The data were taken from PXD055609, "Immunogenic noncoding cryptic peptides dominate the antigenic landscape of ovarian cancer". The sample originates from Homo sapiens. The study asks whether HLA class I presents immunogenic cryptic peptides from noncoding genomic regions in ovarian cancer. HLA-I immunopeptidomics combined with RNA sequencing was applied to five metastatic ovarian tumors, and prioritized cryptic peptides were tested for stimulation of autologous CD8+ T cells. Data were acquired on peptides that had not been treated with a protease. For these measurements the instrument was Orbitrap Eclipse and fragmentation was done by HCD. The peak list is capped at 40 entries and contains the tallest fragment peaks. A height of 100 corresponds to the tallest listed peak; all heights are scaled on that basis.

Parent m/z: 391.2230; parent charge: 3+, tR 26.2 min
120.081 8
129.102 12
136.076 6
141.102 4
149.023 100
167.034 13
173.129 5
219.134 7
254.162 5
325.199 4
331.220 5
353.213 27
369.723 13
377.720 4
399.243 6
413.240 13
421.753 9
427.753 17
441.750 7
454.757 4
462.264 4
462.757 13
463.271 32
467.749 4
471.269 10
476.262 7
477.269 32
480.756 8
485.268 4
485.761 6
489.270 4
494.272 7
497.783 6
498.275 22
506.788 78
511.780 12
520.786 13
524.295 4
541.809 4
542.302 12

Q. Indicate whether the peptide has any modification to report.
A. None.

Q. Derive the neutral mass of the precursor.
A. The calculation (m/z − 1.00728) × 3 returns 1170.647 Da.

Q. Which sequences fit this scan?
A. APRLGSRSQSL
Confidence: firm

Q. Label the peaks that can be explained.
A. y2 (219.134), b3 (325.199), b7++ (369.723), b8++ (413.240), b9++ (477.269), b10++ (520.786), y10-H2O++ (541.809), y10-NH3++ (542.302), b10-H2O++ (511.780), a2 (141.102)

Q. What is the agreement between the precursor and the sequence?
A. The m/z should be 391.2229 in theory, so the error is +0.2 ppm.